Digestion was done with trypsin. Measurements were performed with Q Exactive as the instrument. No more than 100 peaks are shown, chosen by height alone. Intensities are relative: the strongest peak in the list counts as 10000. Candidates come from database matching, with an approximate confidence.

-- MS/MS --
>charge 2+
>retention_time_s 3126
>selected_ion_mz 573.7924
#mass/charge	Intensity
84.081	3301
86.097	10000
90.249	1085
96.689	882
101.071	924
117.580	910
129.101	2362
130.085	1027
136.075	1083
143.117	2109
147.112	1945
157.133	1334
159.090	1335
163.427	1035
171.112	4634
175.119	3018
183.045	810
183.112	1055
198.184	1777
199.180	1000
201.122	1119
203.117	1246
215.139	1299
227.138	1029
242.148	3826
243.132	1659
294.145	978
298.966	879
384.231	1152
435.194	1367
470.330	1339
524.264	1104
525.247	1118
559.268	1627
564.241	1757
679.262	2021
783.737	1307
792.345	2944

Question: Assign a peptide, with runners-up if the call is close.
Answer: VAALIDEMER
Confidence: 99%

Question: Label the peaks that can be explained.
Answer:
mz,ion
175.119,y1
435.194,y3
564.241,y4
679.262,y5
792.345,y6
524.264,y9^2+
171.112,b2
242.148,b3
143.117,a2
86.097,immonium L/I

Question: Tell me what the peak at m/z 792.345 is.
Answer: The peak at m/z 792.345 comes from y6, that is, the last 6 residues (IDEMER), charge 1+.

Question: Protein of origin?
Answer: Uncharacterized protein (NITMOv2_3826, A0A0K2GGX9), residues 420 to 429.